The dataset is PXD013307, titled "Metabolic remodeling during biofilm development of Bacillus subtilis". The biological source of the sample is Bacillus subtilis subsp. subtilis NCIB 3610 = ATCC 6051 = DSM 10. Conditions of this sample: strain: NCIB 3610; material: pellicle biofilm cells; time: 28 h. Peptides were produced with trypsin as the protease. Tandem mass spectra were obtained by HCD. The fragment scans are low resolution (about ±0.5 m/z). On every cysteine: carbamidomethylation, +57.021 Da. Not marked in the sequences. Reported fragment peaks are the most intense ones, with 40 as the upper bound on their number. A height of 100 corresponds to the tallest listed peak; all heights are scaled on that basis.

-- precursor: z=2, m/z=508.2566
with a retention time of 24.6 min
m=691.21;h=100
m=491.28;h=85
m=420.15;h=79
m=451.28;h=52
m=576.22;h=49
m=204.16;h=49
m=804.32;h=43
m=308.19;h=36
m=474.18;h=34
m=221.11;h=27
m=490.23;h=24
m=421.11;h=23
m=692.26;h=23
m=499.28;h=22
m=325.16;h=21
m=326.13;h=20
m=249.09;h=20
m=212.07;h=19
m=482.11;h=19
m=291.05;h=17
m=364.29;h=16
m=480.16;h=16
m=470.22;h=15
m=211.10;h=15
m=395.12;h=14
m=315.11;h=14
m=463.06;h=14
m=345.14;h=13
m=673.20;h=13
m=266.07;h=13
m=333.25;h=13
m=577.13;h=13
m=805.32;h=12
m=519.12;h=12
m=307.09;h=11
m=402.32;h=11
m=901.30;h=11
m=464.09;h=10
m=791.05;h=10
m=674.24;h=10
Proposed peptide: NPLDGVSEGK
Conf.: 99%
Modifications: none; Precursor mass error: +0.5 ppm; Explained intensity: 61%; Cleavages seen: 8 of 9; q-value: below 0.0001; From protein: Aryl-phospho-beta-D-glucosidase BglC (bglC, P42403); Location: 309-318; Taxon: Bacillus subtilis; Measured neutral mass: 1014.499 Da
Assignments:
691.21  y_7
420.15  y_4
451.28  y_9²⁺
576.22  y_6
204.16  y_2
804.32  y_8
308.19  b_3-NH3
421.11  y_4 M+1
692.26  y_7 M+1
499.28  prec-H2O²⁺
325.16  b_3
212.07  b_2
480.16  b_5-NH3
315.11  y_3-H2O
333.25  y_3
577.13  y_6 M+1
805.32  y_8 M+1
519.12  y_5
307.09  b_3-H2O
901.30  y_9